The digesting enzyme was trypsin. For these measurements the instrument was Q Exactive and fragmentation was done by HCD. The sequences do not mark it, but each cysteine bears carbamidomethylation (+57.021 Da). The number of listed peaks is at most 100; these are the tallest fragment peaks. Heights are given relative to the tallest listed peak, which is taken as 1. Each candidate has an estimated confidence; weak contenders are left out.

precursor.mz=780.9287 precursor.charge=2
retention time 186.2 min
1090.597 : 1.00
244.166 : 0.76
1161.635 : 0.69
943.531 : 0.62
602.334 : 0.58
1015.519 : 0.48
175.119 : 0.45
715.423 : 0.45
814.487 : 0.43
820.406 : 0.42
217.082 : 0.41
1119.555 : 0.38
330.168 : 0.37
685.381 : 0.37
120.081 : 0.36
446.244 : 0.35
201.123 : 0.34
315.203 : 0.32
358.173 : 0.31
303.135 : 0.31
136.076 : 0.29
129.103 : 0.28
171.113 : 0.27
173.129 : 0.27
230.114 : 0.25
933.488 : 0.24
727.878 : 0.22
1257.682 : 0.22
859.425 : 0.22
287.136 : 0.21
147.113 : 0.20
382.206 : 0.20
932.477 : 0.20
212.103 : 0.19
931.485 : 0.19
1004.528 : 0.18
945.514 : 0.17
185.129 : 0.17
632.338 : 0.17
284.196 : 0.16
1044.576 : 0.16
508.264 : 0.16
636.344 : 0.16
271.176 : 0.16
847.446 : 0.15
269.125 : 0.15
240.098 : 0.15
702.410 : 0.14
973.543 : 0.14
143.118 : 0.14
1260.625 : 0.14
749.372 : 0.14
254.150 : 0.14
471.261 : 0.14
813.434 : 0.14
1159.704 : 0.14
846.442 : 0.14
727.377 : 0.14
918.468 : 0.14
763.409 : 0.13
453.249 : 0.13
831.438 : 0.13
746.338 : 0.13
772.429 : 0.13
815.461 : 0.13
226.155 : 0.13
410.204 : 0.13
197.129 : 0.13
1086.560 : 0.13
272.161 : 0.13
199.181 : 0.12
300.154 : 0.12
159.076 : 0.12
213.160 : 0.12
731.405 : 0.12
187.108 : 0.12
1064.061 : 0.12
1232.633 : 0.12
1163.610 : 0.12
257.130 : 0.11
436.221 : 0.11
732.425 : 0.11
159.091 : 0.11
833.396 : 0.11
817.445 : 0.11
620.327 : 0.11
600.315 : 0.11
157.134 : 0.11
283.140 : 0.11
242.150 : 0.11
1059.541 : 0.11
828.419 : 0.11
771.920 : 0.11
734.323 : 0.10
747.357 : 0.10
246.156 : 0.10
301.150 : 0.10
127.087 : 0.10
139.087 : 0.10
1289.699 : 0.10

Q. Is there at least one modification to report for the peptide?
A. No modifications to list.

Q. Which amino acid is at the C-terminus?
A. Lysine (K).

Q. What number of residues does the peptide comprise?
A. It has 15 residues.

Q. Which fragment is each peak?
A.
immonium F 120.081
y1-H2O 129.103
a2 143.118
y1 147.113
b2 171.113
y2-H2O 226.155
y2 244.166
b3-H2O 254.150
internal-GTQ-H2O 269.125
b3 272.161
internal-TQA-H2O 283.140
internal-GTQ 287.136
internal-TQA 301.150
y3 315.203
internal-GTQA 358.173
b4-H2O 382.206
y4 446.244
b5-H2O 453.249
b5 471.261
b6-H2O 600.315
y6 602.334
y12-H2O++ 636.344
y7 715.423
precursor-H2O++ 771.920
y8 814.487
b8-H2O 828.419
b8 846.442
y9 943.531
y10 1090.597
y11 1161.635
y12 1289.699

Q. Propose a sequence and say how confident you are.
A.
#1 IGTQAFEVIGVMAPK, almost certain
Probably mixed in: FNDGIATYYVIAPSEASANLAR, charge 3, m/z 781.73; its peaks: y1 175.119, y2 246.156, y8 831.438, y9 918.468, y10 1015.519, y11 1086.560